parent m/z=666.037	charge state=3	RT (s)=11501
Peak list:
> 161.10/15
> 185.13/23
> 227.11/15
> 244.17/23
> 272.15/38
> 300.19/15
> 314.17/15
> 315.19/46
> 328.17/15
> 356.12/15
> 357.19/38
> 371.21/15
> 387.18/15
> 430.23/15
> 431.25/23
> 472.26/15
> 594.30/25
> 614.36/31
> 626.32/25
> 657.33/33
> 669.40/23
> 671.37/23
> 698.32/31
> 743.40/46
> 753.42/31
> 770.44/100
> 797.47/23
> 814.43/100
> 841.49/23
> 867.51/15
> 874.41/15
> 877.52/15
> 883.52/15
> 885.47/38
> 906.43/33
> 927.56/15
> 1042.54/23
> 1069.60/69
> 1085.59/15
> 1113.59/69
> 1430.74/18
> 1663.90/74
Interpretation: AITKDQLIADIAEAIDAPK
ID confidence: possible, 50%
Lower-ranked matches: ALTKDQLIADIAEAIDAPK, possible, 50%
The I/L forms fit the peaks equally well.
Ion assignments under the best match: {"244.17": "y2 +PK", "430.23": "y4 +DA", "743.40": "y7 +EAI", "814.43": "y8 +A", "1042.54": "y10 +DI", "1113.59": "y11 +A", "185.13": "b2 +AI", "770.44": "b7", "883.52": "b8 +I", "1069.60": "b10 +AD", "753.42": "b7-NH3", "1663.90": "b16-H2O"}

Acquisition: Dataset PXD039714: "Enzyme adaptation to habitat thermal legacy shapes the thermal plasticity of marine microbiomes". Conditions of this sample: organism: marine sediment microbial community; material: marine sediment proteome. Enzyme used for proteolysis: trypsin. Mass spectrometer: TripleTOF 5600.